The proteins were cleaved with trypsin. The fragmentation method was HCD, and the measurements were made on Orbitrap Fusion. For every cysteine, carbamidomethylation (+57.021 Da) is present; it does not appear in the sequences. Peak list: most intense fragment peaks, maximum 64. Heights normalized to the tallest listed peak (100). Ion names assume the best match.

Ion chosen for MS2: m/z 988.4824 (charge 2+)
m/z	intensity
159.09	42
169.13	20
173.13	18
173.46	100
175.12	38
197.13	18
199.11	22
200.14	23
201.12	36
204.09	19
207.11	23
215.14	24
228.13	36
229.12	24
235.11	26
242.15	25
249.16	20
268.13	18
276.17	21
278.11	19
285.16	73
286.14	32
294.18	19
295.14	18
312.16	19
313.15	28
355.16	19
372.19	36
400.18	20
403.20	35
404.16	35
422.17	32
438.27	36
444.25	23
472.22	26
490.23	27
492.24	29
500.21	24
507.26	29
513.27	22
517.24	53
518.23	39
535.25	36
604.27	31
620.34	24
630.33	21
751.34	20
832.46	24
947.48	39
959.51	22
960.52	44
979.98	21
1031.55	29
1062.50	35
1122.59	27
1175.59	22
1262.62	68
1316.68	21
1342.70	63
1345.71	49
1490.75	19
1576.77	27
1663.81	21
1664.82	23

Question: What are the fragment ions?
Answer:
mz,ion
175.12,y1+
276.17,y2+
492.24,y4+
832.46,y7+
947.48,y8+
1062.50,y9+
1175.59,y10+
1262.62,y11+
1576.77,y15+
1663.81,y16+
313.15,b4+
400.18,b5+
295.14,b4-H2O+
285.16,a4+
372.19,a5+
979.98,prec-NH3++
228.13,GGL internal
1664.82,y16+ M+1

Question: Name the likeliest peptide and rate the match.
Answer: GPGTSSGGLSIDDINLSETR
Reliability: 0.99

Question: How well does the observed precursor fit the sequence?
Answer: The calculated value is m/z 988.4820, and the resulting error is +0.4 ppm.